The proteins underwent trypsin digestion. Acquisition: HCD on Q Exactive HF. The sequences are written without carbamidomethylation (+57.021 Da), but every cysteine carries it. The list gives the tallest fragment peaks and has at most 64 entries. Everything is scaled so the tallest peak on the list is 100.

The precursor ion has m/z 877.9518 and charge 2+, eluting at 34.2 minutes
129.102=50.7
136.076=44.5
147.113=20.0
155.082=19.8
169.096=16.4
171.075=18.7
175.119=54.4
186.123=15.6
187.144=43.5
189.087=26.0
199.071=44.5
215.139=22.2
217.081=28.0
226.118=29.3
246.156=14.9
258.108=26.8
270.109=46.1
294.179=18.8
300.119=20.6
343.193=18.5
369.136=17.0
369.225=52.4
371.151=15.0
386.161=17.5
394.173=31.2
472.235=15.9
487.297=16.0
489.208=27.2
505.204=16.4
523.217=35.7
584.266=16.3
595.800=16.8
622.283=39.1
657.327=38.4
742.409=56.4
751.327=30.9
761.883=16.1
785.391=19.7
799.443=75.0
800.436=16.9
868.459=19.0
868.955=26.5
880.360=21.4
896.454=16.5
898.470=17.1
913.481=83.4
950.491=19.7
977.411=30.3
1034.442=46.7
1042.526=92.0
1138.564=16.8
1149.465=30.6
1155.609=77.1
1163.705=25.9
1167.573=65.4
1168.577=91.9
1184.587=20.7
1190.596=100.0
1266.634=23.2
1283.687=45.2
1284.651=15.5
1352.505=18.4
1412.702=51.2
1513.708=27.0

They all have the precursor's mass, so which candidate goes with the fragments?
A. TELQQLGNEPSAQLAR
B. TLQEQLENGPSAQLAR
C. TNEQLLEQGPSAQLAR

Candidate B.

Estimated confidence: firm
Marked peaks: 175.119 y1; 246.156 y2; 487.297 y4; 742.409 y7; 799.443 y8; 913.481 y9; 1042.526 y10; 1155.609 y11; 1412.702 y13; 215.139 b2; 343.193 b3; 472.235 b4; 896.454 y9-NH3; 1266.634 y12-NH3; 761.883 y14-H2O^2+; 187.144 a2; 868.955 parent-H2O^2+
Probably mixed in: DTATFGCHETYSLDGPEEVECSK, 3+, precursor 878.03. Ions: 147.113 y1; 217.081 b2; 394.173 y3; 523.217 y4; 622.283 y5; 751.327 y6; 1034.442 y9; 1149.465 y10